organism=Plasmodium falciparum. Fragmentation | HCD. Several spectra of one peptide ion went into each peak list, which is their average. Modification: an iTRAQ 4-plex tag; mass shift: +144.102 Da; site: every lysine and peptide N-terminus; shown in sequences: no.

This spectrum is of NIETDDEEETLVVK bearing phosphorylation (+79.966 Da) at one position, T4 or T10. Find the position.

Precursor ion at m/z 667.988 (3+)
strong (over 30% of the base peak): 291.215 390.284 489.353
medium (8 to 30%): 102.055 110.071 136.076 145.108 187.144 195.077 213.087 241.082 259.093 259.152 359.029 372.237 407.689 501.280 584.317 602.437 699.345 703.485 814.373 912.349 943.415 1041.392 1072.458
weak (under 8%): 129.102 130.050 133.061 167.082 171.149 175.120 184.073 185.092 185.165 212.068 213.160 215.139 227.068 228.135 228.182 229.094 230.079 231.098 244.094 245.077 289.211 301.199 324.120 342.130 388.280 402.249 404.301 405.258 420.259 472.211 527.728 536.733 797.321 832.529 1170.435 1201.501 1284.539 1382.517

The ions y5 at 703.485, b6 at 912.349 and b7 at 1041.392 fit T4 and not T10. The answer is T4, corresponding to NIET(ph)DDEEETLVVK.

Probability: 99%
Fragment assignments: 102.055 imm E, 145.108 cleaved tag, 185.165 int. LV-CO, 187.144 int. TL-CO, 213.087 int. ET-H2O, 213.160 int. LV, 215.139 int. TL, 227.068 int. DE-H2O, 231.098 int. ET, 241.082 int. EE-H2O, 245.077 int. DE, 259.093 int. EE, 259.152 b1, 291.215 y1, 372.237 b2, 390.284 y2, 489.353 y3, 501.280 b3, 584.317 b4-H3PO4, 602.437 y4, 699.345 b5-H3PO4, 703.485 y5, 797.321 b5, 814.373 b6-H3PO4, 832.529 y6, 912.349 b6, 943.415 b7-H3PO4, 1041.392 b7, 1072.458 b8-H3PO4, 1170.435 b8, 1201.501 b9-H3PO4, 1382.517 b10-H2O